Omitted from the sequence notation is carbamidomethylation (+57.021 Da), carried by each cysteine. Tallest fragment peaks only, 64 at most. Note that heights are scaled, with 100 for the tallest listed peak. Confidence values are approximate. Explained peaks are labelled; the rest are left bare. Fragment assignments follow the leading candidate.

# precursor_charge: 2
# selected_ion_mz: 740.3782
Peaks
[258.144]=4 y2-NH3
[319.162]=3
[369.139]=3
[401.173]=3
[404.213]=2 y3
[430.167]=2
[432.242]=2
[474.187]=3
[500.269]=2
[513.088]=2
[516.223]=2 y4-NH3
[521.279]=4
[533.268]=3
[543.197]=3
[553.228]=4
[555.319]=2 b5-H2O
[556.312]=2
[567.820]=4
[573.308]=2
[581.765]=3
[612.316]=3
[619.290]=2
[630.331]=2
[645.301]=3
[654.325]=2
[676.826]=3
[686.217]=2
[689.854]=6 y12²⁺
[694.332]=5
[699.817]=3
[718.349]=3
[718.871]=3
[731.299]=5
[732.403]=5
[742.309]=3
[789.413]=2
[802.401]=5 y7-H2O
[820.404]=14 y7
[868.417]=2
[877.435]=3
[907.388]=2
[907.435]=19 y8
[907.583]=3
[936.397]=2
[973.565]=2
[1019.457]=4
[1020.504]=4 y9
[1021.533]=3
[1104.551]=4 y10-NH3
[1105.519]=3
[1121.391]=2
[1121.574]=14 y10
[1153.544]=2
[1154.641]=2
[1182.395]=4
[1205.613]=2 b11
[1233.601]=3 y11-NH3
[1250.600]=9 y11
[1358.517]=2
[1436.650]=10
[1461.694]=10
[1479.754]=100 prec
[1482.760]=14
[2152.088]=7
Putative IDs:
* TKETLSSSLEEQK - very high, 99%
Error: -3.1 ppm
Intensity explained: 53%
Bonds covered: 8 of 12
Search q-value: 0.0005
Source protein: Thyroid hormone receptor interactor 11 (Trip11, B2RY51)

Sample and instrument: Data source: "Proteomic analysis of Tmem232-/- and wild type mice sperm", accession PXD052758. The sample is from Mus musculus. Recorded for this sample: material: sperm from caudal epididymis; time: 8 weeks old; multiplexed genotypes: Tmem232 knockout and wild type. Enzyme used for proteolysis: trypsin. Instrument = timsTOF Pro. Fragment peaks have been charge-reduced to 1+ wherever their charge could be determined.